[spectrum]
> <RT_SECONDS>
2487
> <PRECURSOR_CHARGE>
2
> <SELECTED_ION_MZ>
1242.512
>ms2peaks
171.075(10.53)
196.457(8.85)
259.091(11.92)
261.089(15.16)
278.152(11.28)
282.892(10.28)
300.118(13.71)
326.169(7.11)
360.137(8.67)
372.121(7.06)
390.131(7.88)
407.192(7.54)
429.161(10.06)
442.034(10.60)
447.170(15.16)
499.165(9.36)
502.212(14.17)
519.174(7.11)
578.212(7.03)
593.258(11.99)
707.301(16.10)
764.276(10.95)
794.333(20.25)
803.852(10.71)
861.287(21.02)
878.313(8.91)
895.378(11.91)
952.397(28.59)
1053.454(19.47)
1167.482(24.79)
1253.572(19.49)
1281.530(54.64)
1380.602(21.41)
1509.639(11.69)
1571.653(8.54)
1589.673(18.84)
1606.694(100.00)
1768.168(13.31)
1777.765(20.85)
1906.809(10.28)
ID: STEEMEGNPEVNNTGTSNGEEMK [confident]
Theoretical neutral mass: 2483.0064 Da
Intensity explained: 86%
Backbone bonds with an ion: 17 of 22
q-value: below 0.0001
Protein match: Mono-ADP ribosylhydrolase 2 (macrod2, A0A671YPJ0)
Protein's organism: Sparus aurata
Observed mass: 2483.009 Da
Peak labels: 278.152: y2 | 407.192: y3 | 593.258: y5 | 707.301: y6 | 794.333: y7 | 895.378: y8 | 952.397: y9 | 1053.454: y10 | 1167.482: y11 | 1281.530: y12 | 1380.602: y13 | 1509.639: y14 | 1606.694: y15 | 803.852: y15++ | 1777.765: y17 | 1906.809: y18 | 447.170: b4 | 578.212: b5 | 764.276: b7 | 878.313: b8 | 1589.673: y15-NH3 | 171.075: b2-H2O | 300.118: b3-H2O | 429.161: b4-H2O | 861.287: b8-NH3 | 259.091: internal-EE | 261.089: internal-EM | 326.169: internal-PEV | 360.137: internal-TEE | 372.121: internal-EEM-H2O | 390.131: internal-EEM | 519.174: internal-EEME

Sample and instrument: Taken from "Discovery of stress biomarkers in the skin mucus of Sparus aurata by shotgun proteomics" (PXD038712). The sample was taken from Sparus aurata. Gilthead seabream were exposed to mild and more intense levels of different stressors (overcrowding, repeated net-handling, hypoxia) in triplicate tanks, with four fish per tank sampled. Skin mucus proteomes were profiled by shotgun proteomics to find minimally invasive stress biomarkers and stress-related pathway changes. Sample details: material: skin mucus; treatment: hypoxia. The protease here was trypsin. MS used: Q Exactive.